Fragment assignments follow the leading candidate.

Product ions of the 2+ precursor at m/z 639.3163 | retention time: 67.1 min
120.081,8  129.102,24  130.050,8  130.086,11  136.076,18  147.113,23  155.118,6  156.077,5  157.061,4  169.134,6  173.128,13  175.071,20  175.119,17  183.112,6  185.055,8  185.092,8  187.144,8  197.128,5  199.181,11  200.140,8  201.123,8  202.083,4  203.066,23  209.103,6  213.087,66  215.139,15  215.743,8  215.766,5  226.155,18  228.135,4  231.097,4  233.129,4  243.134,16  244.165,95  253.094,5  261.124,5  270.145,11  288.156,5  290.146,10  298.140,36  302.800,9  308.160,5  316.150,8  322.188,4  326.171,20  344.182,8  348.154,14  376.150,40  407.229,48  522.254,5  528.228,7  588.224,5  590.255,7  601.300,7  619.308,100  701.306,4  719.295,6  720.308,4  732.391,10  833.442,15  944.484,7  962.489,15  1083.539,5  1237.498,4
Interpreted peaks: {"129.102": "y1-H2O", "130.086": "y1-NH3", "136.076": "imm(Y)", "147.113": "y1", "173.128": "internal SI-CO", "175.071": "a2", "183.112": "internal SI-H2O", "185.055": "b2-H2O", "185.092": "internal PD-CO", "187.144": "internal TI-CO", "197.128": "internal TI-H2O", "201.123": "internal SI", "203.066": "b2", "213.087": "internal PD", "215.139": "internal TI", "226.155": "y2-H2O", "231.097": "internal ET", "233.129": "internal YP-CO", "243.134": "internal IE", "244.165": "y2", "261.124": "internal YP", "288.156": "a3", "298.140": "b3-H2O", "316.150": "b3", "326.171": "internal IPD", "344.182": "internal IET", "376.150": "internal PDY", "407.229": "y3", "522.254": "y4", "528.228": "b5-H2O", "601.300": "y5-H2O", "619.308": "y5", "732.391": "y6", "833.442": "y7", "962.489": "y8"}
Match: DSIETIPDYPK 0.99
Modifications: none
Formula: C57H88N12O21
Backbone bonds with an ion: 9 of 10
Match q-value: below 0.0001
Protein: Adenine phosphoribosyltransferase (apt, B4EU76)
Residues: 13-23
Precursor neutral mass: 1276.618 Da

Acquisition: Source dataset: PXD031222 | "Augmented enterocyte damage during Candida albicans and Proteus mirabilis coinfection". The study's record names Candida albicans and Proteus mirabilis HI4320. Conditions of this sample: strain: HI4320; medium: KBM cell culture medium; treatment: none (unconditioned medium); time: 5 h. The protease here was trypsin. The peptides were measured on Q Exactive HF.